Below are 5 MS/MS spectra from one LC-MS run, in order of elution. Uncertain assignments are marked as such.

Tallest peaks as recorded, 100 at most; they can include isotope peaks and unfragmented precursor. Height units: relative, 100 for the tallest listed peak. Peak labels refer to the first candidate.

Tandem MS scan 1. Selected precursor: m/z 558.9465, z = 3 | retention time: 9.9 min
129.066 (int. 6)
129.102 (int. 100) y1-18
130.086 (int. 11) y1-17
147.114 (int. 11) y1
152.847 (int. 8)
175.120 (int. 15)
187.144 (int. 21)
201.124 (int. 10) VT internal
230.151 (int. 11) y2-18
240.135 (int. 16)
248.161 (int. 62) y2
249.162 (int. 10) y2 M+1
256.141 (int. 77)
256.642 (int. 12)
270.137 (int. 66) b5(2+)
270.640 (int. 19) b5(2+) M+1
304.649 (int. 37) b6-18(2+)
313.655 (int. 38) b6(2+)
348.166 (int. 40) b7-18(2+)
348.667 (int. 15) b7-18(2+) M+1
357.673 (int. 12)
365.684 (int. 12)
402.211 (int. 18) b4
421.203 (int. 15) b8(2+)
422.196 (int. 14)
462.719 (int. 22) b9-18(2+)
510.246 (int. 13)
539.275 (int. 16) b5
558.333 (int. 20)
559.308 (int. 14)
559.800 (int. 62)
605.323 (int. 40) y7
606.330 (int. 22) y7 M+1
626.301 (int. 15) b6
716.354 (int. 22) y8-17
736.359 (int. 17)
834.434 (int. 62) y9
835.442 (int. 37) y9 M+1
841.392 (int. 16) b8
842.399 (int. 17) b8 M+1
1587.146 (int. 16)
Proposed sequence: RASSHSSQTQGGGSVTK [highly likely]
Species: Homo sapiens
Neutral mass: 1673.818 Da
Peptide ends: one end was not made by the enzyme

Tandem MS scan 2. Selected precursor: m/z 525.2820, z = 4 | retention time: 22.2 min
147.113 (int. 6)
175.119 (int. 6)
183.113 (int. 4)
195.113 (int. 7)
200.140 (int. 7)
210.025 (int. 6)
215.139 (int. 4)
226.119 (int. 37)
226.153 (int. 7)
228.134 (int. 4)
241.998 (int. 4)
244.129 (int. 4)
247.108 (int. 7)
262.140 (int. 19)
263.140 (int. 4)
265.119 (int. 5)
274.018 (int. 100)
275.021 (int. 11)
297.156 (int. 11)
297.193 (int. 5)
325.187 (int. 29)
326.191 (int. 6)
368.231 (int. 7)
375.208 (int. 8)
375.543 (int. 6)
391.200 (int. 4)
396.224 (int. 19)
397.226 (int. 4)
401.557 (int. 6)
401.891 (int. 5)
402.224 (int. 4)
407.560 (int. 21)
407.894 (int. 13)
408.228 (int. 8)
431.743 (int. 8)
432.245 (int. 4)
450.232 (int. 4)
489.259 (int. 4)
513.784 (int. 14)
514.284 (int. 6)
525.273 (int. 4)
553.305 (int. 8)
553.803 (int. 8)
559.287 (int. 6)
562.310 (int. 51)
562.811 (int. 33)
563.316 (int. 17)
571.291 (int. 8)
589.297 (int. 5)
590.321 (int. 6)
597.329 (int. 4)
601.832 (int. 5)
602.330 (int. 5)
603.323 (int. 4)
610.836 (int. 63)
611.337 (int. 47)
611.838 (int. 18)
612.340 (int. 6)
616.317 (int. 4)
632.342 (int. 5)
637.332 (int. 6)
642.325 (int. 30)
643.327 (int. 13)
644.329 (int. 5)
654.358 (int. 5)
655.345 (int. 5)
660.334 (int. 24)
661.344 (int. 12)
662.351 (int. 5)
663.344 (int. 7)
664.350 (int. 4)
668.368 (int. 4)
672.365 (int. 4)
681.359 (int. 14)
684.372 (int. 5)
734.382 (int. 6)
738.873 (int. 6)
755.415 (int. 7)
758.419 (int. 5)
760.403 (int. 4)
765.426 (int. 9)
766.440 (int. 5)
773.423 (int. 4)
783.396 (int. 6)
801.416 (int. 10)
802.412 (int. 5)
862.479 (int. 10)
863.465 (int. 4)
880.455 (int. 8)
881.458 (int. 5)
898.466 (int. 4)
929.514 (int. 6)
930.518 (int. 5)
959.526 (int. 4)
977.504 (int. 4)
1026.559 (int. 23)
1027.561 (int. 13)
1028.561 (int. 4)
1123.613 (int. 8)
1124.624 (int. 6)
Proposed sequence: no confident match
Neutral mass: 2097.099 Da

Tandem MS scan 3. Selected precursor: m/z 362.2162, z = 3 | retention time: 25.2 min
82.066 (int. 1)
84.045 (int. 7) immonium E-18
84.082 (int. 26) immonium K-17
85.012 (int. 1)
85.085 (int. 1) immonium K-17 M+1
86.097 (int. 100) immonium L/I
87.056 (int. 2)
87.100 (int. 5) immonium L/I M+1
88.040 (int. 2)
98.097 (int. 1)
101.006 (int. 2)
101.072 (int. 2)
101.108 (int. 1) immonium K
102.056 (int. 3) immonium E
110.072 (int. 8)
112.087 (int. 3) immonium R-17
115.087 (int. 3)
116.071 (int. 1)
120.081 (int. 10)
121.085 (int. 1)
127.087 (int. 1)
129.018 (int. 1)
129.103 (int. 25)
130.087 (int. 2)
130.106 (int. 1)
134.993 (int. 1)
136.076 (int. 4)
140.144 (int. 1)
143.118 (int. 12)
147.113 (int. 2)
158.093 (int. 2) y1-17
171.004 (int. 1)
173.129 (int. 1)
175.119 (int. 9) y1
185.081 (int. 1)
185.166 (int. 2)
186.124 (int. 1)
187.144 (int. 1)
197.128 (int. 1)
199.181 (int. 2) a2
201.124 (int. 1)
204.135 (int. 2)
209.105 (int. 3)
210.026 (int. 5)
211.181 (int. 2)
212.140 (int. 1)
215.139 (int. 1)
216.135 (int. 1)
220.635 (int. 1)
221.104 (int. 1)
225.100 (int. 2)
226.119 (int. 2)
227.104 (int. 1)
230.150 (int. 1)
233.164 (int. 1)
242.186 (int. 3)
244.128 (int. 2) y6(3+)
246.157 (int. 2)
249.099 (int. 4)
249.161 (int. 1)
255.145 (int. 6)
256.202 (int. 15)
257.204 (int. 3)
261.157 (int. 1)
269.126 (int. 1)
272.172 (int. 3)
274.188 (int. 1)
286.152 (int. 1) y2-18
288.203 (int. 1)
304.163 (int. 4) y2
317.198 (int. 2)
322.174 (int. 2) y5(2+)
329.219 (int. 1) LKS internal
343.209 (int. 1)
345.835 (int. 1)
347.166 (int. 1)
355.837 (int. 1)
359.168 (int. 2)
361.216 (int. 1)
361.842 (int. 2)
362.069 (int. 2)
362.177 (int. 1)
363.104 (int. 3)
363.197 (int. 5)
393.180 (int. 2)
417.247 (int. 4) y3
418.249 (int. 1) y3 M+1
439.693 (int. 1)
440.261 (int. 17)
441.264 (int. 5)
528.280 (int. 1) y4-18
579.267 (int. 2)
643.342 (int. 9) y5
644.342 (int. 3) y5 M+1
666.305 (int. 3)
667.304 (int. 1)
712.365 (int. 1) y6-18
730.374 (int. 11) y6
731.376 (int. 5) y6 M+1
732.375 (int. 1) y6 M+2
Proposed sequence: ILKSPEIQ(+0.98)R [more likely than not]
Neutral mass: 1083.627 Da

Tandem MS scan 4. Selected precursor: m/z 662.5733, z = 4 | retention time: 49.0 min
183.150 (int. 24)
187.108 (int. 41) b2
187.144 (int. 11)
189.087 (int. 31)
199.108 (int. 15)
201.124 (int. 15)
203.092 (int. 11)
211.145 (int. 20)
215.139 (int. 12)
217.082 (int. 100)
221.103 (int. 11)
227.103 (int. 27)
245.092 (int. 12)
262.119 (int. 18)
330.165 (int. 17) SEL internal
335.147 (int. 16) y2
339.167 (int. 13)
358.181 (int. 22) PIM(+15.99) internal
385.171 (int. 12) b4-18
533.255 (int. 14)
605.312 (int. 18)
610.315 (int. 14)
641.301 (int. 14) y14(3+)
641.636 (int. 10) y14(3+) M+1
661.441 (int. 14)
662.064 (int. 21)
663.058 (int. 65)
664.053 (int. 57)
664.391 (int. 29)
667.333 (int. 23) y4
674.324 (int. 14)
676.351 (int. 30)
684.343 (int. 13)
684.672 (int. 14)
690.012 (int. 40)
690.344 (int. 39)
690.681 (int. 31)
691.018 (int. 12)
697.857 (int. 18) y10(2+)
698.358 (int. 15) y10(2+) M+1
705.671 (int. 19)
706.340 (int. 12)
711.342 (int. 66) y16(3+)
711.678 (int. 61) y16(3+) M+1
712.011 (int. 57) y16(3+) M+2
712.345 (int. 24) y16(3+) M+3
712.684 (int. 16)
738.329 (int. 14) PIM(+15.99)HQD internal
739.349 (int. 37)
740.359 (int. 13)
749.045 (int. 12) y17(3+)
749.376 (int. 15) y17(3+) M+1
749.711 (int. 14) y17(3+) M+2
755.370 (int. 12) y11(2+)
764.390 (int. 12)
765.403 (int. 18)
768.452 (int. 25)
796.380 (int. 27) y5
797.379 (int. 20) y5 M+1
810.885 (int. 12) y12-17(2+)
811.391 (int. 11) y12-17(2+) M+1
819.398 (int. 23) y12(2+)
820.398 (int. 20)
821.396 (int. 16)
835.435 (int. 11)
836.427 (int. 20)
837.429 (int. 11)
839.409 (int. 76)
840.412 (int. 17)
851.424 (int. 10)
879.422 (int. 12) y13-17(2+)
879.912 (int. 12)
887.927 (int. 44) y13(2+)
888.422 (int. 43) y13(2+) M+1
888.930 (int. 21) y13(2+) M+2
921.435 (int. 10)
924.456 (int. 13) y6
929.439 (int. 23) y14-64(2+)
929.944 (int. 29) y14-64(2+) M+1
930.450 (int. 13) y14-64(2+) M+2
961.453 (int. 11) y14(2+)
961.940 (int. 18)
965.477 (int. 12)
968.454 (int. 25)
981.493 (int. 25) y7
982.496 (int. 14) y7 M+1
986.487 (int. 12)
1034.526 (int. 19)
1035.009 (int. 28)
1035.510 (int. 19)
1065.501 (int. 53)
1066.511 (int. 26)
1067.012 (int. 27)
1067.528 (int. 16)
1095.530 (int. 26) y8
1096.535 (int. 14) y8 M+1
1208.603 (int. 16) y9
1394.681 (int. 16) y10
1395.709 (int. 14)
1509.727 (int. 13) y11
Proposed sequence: SVSELPIM(+15.99)HQDWLNGKEFK(+57.02)C(+57.02)R [less likely]; SVSELPIM(+15.99)HQDWLNGK(+57.02)EFKC(+57.02)R [less likely]; SVSELPIM(+15.99)HQDWLNGKE(+57.02)FKC(+57.02)R [less likely]
The doubt is over which residue is modified.
Neutral mass: 2646.264 Da

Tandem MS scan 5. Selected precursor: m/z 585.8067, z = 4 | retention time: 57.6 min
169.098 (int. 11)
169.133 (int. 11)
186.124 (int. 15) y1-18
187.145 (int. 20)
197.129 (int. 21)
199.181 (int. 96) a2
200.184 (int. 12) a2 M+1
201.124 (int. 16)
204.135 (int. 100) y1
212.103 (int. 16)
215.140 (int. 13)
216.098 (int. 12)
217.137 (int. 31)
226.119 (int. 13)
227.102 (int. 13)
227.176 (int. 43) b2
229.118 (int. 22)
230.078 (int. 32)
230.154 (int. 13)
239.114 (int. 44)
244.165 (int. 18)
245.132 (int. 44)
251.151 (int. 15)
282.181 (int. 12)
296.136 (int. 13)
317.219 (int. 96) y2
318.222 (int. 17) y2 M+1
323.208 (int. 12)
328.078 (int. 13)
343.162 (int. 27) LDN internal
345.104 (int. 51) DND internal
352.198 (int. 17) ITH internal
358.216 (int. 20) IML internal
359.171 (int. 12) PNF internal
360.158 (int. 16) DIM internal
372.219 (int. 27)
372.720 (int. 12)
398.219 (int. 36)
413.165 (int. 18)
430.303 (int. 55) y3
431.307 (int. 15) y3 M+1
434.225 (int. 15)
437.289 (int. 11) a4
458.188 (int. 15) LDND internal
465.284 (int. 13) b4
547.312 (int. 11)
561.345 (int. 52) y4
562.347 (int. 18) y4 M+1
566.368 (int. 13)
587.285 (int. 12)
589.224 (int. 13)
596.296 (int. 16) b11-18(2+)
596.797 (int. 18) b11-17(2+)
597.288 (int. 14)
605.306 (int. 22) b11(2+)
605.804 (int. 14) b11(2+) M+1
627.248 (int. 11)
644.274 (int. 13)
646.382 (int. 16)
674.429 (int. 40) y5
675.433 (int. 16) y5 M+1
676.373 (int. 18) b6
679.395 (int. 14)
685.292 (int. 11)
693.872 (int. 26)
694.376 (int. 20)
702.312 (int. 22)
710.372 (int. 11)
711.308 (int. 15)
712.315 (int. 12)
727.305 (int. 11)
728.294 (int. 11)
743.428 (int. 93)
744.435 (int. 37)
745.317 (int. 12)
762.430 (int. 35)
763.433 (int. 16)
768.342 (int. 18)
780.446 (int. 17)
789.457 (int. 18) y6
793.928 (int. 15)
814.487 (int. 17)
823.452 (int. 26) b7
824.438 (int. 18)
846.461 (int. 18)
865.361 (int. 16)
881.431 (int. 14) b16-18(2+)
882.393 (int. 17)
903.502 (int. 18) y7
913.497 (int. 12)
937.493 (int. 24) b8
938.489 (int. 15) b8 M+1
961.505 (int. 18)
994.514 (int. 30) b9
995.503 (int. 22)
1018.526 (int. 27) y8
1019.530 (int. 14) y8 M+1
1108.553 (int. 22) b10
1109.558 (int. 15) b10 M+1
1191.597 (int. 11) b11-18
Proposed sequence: IITHPNFNGNTLDNDIMLIK(+57.02) [more likely than not]
Neutral mass: 2339.198 Da

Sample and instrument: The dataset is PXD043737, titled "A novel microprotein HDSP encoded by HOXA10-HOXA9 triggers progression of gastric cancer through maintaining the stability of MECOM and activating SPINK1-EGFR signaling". Organism of origin: Homo sapiens. Proteins were separated by SDS-PAGE, and the band at the HDSP molecular weight or the anti-Flag immunoprecipitates were digested in-gel with trypsin. Analysis was nano-LC-MS/MS on a Q Exactive with a Mascot search against UniProt human. The protease used was trypsin. The peptide ions were fragmented by HCD; the mass spectrometer was Q Exactive HF.